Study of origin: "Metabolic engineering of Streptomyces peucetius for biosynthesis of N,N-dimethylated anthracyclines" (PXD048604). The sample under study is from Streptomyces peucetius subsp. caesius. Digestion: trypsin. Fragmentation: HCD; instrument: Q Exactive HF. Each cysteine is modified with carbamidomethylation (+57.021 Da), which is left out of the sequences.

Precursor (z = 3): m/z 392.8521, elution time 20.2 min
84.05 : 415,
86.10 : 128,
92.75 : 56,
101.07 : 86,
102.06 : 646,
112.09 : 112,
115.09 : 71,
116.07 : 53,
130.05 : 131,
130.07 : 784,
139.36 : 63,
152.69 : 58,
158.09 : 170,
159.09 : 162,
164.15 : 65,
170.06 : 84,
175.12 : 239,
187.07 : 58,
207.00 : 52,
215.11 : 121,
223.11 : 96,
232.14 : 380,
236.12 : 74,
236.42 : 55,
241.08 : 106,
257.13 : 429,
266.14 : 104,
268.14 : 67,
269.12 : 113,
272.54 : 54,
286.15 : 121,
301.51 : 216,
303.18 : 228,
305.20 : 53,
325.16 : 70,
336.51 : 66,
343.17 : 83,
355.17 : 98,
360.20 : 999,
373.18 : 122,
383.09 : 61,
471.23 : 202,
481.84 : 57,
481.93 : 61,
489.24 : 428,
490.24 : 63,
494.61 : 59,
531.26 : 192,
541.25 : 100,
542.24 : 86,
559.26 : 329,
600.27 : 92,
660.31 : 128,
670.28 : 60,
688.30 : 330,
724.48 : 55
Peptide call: ERSWEEGAGR, probability 99%
PTMs: none | Molecular formula: C48H73N17O18 | Theoretical neutral mass: 1175.5319 Da | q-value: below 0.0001 | Neutral mass: 1175.534 Da | Order taken from the database: E1-R2
Assignments:
ion	m/z
E-18 immonium	84.05
a1	102.06
R-17 immonium	112.09
y1-17	158.09
W immonium	159.09
y1	175.12
internal EG	187.07
y2-17	215.11
y2	232.14
y5-18^2+	236.12
b2-18	268.14
b2-17	269.12
b2	286.15
y3	303.18
y4-17	343.17
b3-18	355.17
y4	360.20
b3	373.18
y5-18	471.23
y5	489.24
a4	531.26
b4-18	541.25
b4-17	542.24
b4	559.26
y6-18	600.27
a5	660.31
b5	688.30